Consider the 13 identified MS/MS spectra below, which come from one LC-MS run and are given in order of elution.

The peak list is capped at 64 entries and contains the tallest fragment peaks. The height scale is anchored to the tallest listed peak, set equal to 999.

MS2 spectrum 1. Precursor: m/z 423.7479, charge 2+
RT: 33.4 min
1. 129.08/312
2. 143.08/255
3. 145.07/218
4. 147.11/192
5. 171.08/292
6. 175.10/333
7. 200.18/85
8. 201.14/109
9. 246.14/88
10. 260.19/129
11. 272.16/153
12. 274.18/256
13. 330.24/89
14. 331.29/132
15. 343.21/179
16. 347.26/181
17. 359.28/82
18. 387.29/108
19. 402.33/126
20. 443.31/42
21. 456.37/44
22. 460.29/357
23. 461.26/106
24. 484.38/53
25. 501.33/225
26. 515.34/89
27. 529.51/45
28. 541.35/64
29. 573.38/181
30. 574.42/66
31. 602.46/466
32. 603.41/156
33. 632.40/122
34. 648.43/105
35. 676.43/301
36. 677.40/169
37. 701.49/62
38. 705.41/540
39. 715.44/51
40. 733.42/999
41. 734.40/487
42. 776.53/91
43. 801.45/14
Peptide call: IGCIITAR (strong)
Taxon: Homo sapiens
Peak labels:
m/z 733.42: y7
m/z 734.40: y7 M+1
m/z 460.29: y4
m/z 175.10: y1
m/z 676.43: y6
m/z 171.08: b2
m/z 274.18: b3
m/z 143.08: a2
m/z 573.38: y5
m/z 347.26: y3
m/z 677.40: y6 M+1
m/z 387.29: b4
m/z 461.26: y4 M+1
m/z 330.24: y3-NH3
m/z 246.14: y2 or a3
m/z 574.42: y5 M+1
m/z 715.44: y7-H2O
m/z 443.31: y4-NH3

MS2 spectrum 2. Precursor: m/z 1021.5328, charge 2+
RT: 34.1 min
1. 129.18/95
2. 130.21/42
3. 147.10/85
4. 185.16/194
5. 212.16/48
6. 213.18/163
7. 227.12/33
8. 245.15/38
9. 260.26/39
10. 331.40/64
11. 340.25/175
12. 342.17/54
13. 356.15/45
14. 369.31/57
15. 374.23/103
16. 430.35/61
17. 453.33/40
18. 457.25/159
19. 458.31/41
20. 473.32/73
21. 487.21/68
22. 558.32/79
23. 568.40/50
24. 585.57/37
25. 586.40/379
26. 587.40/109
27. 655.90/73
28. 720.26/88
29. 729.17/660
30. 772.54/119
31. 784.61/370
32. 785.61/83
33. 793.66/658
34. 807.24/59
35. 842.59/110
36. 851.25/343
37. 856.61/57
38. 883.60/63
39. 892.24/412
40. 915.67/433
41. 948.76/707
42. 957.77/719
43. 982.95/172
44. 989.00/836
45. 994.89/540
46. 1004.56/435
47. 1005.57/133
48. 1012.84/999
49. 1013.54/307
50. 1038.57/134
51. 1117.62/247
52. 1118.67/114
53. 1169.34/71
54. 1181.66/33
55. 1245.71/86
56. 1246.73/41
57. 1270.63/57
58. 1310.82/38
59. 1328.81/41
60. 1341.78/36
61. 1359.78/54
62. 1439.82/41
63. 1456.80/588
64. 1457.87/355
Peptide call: IVEDEPNKICEADRVAIK (strong)
Taxon: Homo sapiens
Peak labels:
m/z 1012.84: prec-H2O++
m/z 948.76: b17++
m/z 729.17: y13++
m/z 793.66: y14++
m/z 1456.80: y13
m/z 1004.56: y9
m/z 915.67: y16++
m/z 892.24: b16++
m/z 586.40: y5
m/z 784.61: y14-H2O++
m/z 1457.87: y13 M+1
m/z 851.25: y15++
m/z 1117.62: y10
m/z 185.16: a2
m/z 213.18: b2
m/z 457.25: b4
m/z 1038.57: b9
m/z 1005.57: y9 M+1
m/z 772.54: y7
m/z 1118.67: y10 M+1
m/z 587.40: y5 M+1
m/z 129.18: y1-H2O
m/z 1245.71: y11
m/z 147.10: y1
m/z 558.32: a5
m/z 331.40: y3
m/z 883.60: y8-H2O
m/z 430.35: y4
m/z 856.61: b15++
m/z 1270.63: b11
m/z 342.17: b3
m/z 1359.78: y12
m/z 458.31: b4 M+1
m/z 1246.73: y11 M+1
m/z 1439.82: y13-NH3
m/z 260.26: y2

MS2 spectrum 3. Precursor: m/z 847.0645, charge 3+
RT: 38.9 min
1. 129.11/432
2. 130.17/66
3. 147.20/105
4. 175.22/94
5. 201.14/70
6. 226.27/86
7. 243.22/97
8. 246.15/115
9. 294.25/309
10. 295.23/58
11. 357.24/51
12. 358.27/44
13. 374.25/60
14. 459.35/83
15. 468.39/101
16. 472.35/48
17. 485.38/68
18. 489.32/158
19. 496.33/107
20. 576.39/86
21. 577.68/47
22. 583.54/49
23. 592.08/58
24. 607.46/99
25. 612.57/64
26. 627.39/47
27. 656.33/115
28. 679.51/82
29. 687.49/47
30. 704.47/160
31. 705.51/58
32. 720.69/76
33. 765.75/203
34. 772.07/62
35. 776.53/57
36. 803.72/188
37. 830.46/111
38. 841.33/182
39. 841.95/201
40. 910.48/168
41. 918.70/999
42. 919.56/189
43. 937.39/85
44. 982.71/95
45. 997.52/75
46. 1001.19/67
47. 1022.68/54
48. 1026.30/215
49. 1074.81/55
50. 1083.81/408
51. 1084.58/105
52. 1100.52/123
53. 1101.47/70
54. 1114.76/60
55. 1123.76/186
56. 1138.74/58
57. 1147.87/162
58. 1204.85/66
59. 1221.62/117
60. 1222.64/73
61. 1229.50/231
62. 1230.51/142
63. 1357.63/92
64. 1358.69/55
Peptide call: MNKDSKPPGNLKECSPWMSDFK (strong)
Taxon: Homo sapiens
Peak labels:
m/z 918.70: y16++
m/z 129.11: y1-H2O
m/z 1083.81: y19++
m/z 294.25: y2
m/z 1229.50: y10
m/z 1026.30: y18++
m/z 765.75: y20+++
m/z 803.72: y21+++
m/z 1123.76: b20++
m/z 841.33: prec-H2O+++
m/z 910.48: y7
m/z 1147.87: y20++
m/z 704.47: b6
m/z 489.32: b4
m/z 1230.51: y10 M+1
m/z 1100.52: y9
m/z 656.33: b12++
m/z 246.15: b2
m/z 496.33: y4
m/z 147.20: y1
m/z 982.71: y17++
m/z 1357.63: y11
m/z 576.39: b5
m/z 679.51: y11++
m/z 720.69: b13++
m/z 997.52: y8
m/z 1101.47: y9 M+1
m/z 1204.85: y21++
m/z 772.07: b14++
m/z 1114.76: b20-H2O++
m/z 374.25: b3
m/z 1138.74: y20-H2O++
m/z 592.08: b11++
m/z 705.51: b6 M+1
m/z 1358.69: y11 M+1
m/z 1022.68: b18++
m/z 357.24: b3-NH3
m/z 472.35: b4-NH3
m/z 627.39: y5

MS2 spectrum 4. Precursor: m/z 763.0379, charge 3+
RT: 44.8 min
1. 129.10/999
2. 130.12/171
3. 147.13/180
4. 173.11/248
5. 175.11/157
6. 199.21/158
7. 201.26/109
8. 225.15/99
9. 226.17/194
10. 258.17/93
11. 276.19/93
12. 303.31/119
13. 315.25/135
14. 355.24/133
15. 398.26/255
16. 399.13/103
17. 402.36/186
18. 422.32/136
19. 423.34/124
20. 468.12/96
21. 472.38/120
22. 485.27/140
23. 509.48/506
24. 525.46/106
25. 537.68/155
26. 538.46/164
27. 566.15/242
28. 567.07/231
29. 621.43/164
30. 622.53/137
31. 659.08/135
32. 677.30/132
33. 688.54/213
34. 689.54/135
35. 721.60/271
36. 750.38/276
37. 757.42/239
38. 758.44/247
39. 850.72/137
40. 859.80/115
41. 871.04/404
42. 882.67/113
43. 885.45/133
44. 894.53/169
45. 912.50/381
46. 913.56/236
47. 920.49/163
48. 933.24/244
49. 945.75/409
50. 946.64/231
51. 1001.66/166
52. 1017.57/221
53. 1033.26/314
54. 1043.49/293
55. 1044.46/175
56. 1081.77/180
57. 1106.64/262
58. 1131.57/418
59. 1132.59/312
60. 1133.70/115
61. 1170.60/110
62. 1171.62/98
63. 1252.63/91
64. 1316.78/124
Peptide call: TAIHTAAMDMLGGPGIESQCRK (strong)
Taxon: Homo sapiens
Peak labels:
m/z 129.10: y1-H2O
m/z 509.48: y9++
m/z 1131.57: y11
m/z 912.50: b9
m/z 1132.59: y11 M+1
m/z 1043.49: b10
m/z 750.38: y6
m/z 173.11: b2
m/z 913.56: b9 M+1
m/z 1017.57: y9
m/z 688.54: y13++
m/z 147.13: y1
m/z 1044.46: b10 M+1
m/z 894.53: b9-H2O
m/z 1001.66: y19++
m/z 621.43: y5
m/z 920.49: y8
m/z 303.31: y2
m/z 882.67: y17++
m/z 258.17: a3
m/z 1252.63: b13-H2O

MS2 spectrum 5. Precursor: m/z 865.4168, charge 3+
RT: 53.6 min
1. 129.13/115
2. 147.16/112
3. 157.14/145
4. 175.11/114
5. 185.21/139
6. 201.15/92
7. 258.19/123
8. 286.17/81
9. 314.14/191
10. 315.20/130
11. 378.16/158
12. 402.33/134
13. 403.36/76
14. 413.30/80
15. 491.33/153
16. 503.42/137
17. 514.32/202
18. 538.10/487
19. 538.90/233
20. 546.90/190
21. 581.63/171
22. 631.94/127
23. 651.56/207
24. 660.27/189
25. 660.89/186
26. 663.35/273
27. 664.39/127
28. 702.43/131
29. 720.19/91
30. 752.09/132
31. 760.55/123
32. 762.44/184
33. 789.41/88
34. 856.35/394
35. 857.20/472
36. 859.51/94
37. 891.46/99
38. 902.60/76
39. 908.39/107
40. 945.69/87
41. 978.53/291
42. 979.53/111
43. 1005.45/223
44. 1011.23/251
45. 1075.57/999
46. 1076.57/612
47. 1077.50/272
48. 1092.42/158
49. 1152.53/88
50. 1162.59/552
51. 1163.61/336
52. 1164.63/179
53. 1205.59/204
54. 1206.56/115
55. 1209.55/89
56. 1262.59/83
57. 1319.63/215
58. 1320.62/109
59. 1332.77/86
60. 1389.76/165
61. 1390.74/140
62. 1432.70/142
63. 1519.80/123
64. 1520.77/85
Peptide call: QSNRSESTDSLGGLSPSEVTAIQCK (strong)
Taxon: Homo sapiens
Peak labels:
m/z 1075.57: y10
m/z 1076.57: y10 M+1
m/z 1162.59: y11
m/z 1163.61: y11 M+1
m/z 978.53: y9
m/z 663.35: y6
m/z 1005.45: b9
m/z 1319.63: b13
m/z 651.56: b13-H2O++
m/z 1205.59: b11
m/z 546.90: b10++
m/z 660.27: b13++
m/z 762.44: y7
m/z 1389.76: y14
m/z 378.16: y3
m/z 1092.42: b10
m/z 491.33: y4
m/z 1432.70: b14
m/z 1390.74: y14 M+1
m/z 503.42: b9++
m/z 752.09: y15++
m/z 702.43: b6
m/z 631.94: b12++
m/z 664.39: y6 M+1
m/z 760.55: b15++
m/z 1519.80: b15
m/z 129.13: y1-H2O
m/z 1206.56: b11 M+1
m/z 147.16: y1
m/z 979.53: y9 M+1
m/z 1320.62: b13 M+1
m/z 891.46: y8
m/z 859.51: prec-H2O+++
m/z 789.41: b7
m/z 1332.77: y13
m/z 1520.77: b15 M+1
m/z 1262.59: b12

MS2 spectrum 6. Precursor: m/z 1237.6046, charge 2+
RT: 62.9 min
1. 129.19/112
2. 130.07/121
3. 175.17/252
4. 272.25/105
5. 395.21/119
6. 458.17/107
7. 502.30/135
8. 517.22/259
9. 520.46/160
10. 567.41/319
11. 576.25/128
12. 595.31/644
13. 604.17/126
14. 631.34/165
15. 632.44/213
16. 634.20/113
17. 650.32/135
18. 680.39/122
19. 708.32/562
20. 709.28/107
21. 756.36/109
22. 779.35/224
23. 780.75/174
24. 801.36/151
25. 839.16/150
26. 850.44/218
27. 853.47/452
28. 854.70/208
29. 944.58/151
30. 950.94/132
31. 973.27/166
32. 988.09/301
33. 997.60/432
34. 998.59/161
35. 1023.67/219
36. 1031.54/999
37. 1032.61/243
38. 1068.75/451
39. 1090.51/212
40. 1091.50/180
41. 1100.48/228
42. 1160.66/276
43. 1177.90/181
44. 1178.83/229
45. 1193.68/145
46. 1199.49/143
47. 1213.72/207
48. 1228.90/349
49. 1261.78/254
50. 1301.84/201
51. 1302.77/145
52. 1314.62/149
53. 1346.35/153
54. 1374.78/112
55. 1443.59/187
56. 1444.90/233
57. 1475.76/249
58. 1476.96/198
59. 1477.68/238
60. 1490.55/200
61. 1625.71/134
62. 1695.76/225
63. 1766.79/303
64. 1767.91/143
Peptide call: LASGEHIAAFCLTEPASGSDAASIR (strong)
Taxon: Homo sapiens
Peak labels:
m/z 1031.54: y11
m/z 595.31: b6
m/z 708.32: b7
m/z 997.60: b10
m/z 1228.90: prec-H2O++
m/z 1766.79: y18
m/z 1160.66: y12
m/z 517.22: y5
m/z 175.17: y1
m/z 1032.61: y11 M+1
m/z 1477.68: y15
m/z 1100.48: b11
m/z 1695.76: y17
m/z 779.35: b8
m/z 850.44: b9
m/z 632.44: y6
m/z 1213.72: b12
m/z 1443.59: b14
m/z 631.34: y13++
m/z 998.59: b10 M+1
m/z 1314.62: b13
m/z 1767.91: y18 M+1
m/z 680.39: a7
m/z 1374.78: y14
m/z 709.28: b7 M+1
m/z 458.17: b5
m/z 272.25: b3

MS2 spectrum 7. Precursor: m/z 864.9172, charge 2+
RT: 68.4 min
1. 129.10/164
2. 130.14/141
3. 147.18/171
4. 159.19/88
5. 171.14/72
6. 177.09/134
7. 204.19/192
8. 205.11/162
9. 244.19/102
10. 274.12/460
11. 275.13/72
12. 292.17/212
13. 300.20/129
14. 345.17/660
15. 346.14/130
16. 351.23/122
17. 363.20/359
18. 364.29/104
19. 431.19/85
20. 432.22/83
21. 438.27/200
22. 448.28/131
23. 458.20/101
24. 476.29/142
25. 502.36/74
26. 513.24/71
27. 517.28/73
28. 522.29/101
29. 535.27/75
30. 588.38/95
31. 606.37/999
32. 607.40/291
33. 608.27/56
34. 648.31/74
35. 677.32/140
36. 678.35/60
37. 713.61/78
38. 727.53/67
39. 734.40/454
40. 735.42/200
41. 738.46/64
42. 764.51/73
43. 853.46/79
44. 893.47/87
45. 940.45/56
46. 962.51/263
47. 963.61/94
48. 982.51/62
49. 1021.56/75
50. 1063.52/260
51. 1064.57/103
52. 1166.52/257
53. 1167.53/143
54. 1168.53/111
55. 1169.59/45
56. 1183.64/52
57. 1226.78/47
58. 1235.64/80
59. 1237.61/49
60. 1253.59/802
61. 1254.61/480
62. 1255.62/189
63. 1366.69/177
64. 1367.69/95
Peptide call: GFSAISCTVEGAPASFGK (strong)
Taxon: Homo sapiens
Peak labels:
m/z 606.37: y6
m/z 1253.59: y13
m/z 345.17: b4-H2O
m/z 1254.61: y13 M+1
m/z 274.12: b3-H2O
m/z 734.40: y8
m/z 363.20: b4
m/z 607.40: y6 M+1
m/z 962.51: y10
m/z 1063.52: y11
m/z 1166.52: y12
m/z 292.17: b3
m/z 438.27: y4
m/z 735.42: y8 M+1
m/z 204.19: y2
m/z 1366.69: y14
m/z 147.18: y1
m/z 129.10: y1-H2O
m/z 205.11: b2
m/z 1167.53: y12 M+1
m/z 476.29: b5
m/z 677.32: y7
m/z 177.09: a2
m/z 448.28: a5
m/z 351.23: y3
m/z 364.29: b4 M+1
m/z 1064.57: y11 M+1
m/z 458.20: b5-H2O
m/z 588.38: y6-H2O
m/z 1367.69: y14 M+1
m/z 963.61: y10 M+1
m/z 1235.64: y13-H2O
m/z 535.27: a6
m/z 648.31: b7-H2O
m/z 678.35: y7 M+1

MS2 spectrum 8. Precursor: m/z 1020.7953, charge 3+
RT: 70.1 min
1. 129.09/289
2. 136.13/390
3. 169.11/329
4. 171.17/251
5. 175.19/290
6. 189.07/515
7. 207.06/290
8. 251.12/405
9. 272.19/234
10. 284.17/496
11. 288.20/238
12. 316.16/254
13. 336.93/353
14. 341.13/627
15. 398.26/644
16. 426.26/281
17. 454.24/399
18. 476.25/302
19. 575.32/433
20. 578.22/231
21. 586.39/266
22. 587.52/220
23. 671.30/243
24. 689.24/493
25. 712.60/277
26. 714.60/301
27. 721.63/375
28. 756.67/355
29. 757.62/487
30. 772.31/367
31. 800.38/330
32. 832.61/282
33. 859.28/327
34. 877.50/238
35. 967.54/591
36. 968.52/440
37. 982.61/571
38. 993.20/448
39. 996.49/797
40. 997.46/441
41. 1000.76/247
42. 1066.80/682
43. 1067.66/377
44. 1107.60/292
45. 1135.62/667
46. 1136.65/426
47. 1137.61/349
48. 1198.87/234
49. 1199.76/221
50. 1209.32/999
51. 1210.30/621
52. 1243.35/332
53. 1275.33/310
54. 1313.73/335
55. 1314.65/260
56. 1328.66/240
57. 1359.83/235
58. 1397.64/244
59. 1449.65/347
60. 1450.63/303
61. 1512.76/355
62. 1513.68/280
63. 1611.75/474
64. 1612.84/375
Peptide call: YTELPHGAISEDQAVGPADIPCDSTGQTST (strong)
Taxon: Homo sapiens
Peak labels:
m/z 996.49: y10
m/z 982.61: b9
m/z 1611.75: b15
m/z 997.46: y10 M+1
m/z 136.13: imm Y
m/z 721.63: b13++
m/z 1612.84: b15 M+1
m/z 1512.76: b14
m/z 1449.65: y15
m/z 1313.73: b12
m/z 1450.63: y15 M+1
m/z 207.06: y2
m/z 1513.68: b14 M+1
m/z 712.60: b13-H2O++
m/z 586.39: b5-H2O
m/z 1314.65: b12 M+1
m/z 1198.87: b11
m/z 1199.76: b11 M+1

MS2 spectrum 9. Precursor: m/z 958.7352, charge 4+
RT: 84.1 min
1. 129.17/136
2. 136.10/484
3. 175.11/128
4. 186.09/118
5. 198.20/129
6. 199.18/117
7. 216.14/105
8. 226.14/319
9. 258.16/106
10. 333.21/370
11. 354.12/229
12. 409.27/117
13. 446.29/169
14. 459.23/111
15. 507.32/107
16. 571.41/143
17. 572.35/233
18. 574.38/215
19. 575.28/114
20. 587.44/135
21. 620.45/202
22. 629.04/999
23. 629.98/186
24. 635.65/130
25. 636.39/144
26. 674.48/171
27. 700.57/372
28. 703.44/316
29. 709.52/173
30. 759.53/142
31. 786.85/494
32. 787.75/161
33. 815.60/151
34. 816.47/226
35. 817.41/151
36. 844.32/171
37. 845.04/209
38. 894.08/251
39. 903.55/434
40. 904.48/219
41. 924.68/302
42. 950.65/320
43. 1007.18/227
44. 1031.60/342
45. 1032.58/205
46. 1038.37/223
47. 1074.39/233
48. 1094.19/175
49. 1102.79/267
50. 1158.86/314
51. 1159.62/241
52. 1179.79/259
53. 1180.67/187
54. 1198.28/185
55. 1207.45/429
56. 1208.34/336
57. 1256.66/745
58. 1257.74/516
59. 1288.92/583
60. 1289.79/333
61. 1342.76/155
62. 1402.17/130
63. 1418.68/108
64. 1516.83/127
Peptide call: ASLHYTGESQLTEVLQNLGKDQYPQQSLEQIGTR (very strong)
Elemental formula: C165H263N47O58 | Backbone bonds with an ion: 18 of 33 | Taxon: Homo sapiens
Peak labels:
m/z 629.04: y11++
m/z 1256.66: y11
m/z 1288.92: b23++
m/z 1257.74: y11 M+1
m/z 136.10: imm Y
m/z 903.55: y8
m/z 1207.45: b22++
m/z 333.21: y3
m/z 1031.60: y9
m/z 703.44: y6
m/z 1158.86: y20++
m/z 924.68: y16++
m/z 572.35: b5
m/z 1074.39: b10
m/z 816.47: y7
m/z 1038.37: y18++
m/z 904.48: y8 M+1
m/z 574.38: y5
m/z 1032.58: y9 M+1
m/z 1198.28: b22-H2O++
m/z 709.52: b13++
m/z 446.29: y4
m/z 817.41: y7 M+1
m/z 815.60: b15++
m/z 175.11: y1
m/z 1516.83: b14
m/z 409.27: b4
m/z 258.16: y2-H2O

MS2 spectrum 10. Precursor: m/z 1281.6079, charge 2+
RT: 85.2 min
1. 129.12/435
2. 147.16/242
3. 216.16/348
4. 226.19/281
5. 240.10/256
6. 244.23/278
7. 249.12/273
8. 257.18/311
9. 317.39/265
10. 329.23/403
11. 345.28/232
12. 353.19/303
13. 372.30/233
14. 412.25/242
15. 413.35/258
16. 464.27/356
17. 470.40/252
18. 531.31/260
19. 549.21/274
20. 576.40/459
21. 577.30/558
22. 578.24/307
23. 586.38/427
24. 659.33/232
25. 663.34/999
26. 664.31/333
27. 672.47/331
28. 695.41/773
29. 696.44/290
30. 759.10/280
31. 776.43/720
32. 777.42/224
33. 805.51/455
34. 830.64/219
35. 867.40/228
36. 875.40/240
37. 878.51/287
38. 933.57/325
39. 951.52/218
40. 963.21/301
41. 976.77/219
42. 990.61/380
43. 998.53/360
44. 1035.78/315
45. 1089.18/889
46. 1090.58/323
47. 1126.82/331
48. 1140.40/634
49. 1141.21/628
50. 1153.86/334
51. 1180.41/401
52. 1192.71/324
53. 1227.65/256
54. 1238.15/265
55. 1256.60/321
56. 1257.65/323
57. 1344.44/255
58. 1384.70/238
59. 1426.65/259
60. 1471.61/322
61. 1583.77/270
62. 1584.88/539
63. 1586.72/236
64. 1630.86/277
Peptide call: FTSQLLDQGTSQCYDVLSSDVQK (strong)
Taxon: Homo sapiens
Peak labels:
m/z 663.34: y6
m/z 776.43: y7
m/z 577.30: b5
m/z 576.40: y5
m/z 805.51: b7
m/z 129.12: y1-H2O
m/z 990.61: y9 or b9
m/z 464.27: b4
m/z 1153.86: y10
m/z 664.31: y6 M+1
m/z 672.47: b6-H2O
m/z 933.57: b8
m/z 1471.61: y13
m/z 1256.60: y11
m/z 257.18: y2-H2O
m/z 249.12: b2
m/z 147.16: y1
m/z 875.40: y8
m/z 1384.70: y12
m/z 777.42: y7 M+1

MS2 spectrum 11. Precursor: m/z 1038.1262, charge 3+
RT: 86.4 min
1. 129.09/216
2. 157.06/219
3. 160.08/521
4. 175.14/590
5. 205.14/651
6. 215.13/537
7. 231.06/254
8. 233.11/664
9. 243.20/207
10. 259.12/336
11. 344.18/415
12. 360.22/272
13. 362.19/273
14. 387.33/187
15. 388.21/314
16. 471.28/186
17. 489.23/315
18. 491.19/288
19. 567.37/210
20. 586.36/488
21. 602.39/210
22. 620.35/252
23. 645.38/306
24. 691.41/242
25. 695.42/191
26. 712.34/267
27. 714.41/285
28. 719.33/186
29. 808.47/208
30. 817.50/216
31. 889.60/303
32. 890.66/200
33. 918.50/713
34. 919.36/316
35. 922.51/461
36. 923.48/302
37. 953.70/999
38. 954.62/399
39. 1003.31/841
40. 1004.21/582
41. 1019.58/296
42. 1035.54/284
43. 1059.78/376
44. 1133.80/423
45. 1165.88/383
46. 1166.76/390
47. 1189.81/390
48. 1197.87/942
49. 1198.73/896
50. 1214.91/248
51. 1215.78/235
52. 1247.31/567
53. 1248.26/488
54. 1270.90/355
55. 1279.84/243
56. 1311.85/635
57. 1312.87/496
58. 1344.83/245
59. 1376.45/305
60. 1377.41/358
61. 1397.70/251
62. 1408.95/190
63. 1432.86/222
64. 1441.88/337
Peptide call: MTEEEVEM[+15.9949]LVAGHEDSNGCINYEELVR (strong)
Taxon: Homo sapiens
Peak labels:
m/z 953.70: y17++
m/z 1197.87: y21++
m/z 1003.31: y18++
m/z 233.11: b2
m/z 205.14: a2
m/z 1311.85: y23++
m/z 175.14: y1
m/z 1247.31: y22++
m/z 215.13: b2-H2O
m/z 922.51: y7
m/z 344.18: b3-H2O
m/z 1059.78: y19++
m/z 645.38: y5
m/z 1376.45: y24++
m/z 889.60: y15++
m/z 923.48: y7 M+1
m/z 491.19: b4
m/z 1035.54: y8
m/z 362.19: b3
m/z 360.22: b6++
m/z 620.35: b5
m/z 157.06: y1-H2O
m/z 808.47: y6
m/z 387.33: y3
m/z 719.33: b6

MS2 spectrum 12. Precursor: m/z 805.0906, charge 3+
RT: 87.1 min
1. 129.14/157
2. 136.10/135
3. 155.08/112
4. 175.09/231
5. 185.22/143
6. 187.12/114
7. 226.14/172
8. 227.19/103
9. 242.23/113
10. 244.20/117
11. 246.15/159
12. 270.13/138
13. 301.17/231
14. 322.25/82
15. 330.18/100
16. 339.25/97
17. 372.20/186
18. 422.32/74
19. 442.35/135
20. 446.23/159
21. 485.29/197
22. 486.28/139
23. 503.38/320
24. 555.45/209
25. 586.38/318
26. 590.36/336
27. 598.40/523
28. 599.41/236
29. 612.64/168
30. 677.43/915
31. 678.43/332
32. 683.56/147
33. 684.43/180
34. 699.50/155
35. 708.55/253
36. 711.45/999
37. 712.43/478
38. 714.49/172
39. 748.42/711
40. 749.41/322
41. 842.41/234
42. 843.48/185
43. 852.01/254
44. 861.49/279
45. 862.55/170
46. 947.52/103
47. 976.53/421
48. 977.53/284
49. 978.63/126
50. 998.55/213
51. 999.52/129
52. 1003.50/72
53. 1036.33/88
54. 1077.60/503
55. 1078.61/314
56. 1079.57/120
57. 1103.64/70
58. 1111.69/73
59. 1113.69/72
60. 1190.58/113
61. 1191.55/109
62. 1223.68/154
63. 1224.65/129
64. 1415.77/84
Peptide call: YHALLIPSCPGALTDLASSGSLAR (strong)
Taxon: Homo sapiens
Peak labels:
m/z 711.45: b6
m/z 677.43: y7
m/z 748.42: y8
m/z 598.40: b5
m/z 1077.60: y11
m/z 712.43: b6 M+1
m/z 976.53: y10
m/z 590.36: y6
m/z 678.43: y7 M+1
m/z 749.41: y8 M+1
m/z 503.38: y5
m/z 1078.61: y11 M+1
m/z 977.53: y10 M+1
m/z 861.49: y9
m/z 852.01: y18++
m/z 708.55: y15++
m/z 599.41: b5 M+1
m/z 175.09: y1
m/z 301.17: b2
m/z 998.55: b9
m/z 485.29: b4
m/z 372.20: b3
m/z 862.55: y9 M+1
m/z 612.64: b12++
m/z 246.15: y2
m/z 446.23: y4
m/z 699.50: y15-H2O++
m/z 1223.68: b12
m/z 136.10: imm Y
m/z 999.52: b9 M+1
m/z 1224.65: b12 M+1
m/z 1190.58: y12
m/z 339.25: y7++
m/z 1415.77: y15
m/z 422.32: y9-H2O++

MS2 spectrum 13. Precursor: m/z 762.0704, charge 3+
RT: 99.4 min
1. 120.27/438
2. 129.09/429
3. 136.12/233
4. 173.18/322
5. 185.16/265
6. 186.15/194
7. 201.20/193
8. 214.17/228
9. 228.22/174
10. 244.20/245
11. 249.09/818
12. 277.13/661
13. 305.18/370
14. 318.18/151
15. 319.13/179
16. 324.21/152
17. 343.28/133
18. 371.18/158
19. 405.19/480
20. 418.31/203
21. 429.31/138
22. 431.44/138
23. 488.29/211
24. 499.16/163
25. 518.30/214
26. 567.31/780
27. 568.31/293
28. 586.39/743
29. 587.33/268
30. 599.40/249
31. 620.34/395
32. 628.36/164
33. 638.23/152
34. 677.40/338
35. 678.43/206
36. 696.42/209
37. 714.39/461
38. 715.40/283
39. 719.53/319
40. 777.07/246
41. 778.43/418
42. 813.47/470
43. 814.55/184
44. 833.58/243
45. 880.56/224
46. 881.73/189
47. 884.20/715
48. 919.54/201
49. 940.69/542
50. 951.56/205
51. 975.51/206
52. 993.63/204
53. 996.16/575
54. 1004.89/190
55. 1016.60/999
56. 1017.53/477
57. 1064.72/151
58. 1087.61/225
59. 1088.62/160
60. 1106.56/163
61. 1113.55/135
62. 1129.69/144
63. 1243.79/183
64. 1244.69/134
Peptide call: FEQLTLDGHNLPSLVCVITGK (strong)
Taxon: Homo sapiens
Peak labels:
m/z 1016.60: y10
m/z 249.09: a2
m/z 884.20: y17++
m/z 277.13: b2
m/z 940.69: y18++
m/z 405.19: b3
m/z 1017.53: y10 M+1
m/z 714.39: b6-H2O
m/z 120.27: imm F
m/z 129.09: y1-H2O
m/z 620.34: y6
m/z 305.18: y3
m/z 719.53: y14++ or y7
m/z 777.07: y15++
m/z 833.58: y16++
m/z 518.30: b4
m/z 418.31: y4
m/z 919.54: y9
m/z 1004.89: y19++
m/z 1243.79: y12
m/z 1129.69: y11
m/z 1244.69: y12 M+1

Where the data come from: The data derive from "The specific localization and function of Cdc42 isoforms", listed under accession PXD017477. The sample is from Homo sapiens. Sample conditions: strain: HEK; material: cell lysate; extract: GFP-Trap immunoprecipitation, on-bead trypsin/LysC digest; time: 2 days after transfection. Proteins were digested with trypsin. Run on Orbitrap Fusion, fragmented with HCD. The fragment scans are low resolution (about ±0.5 m/z).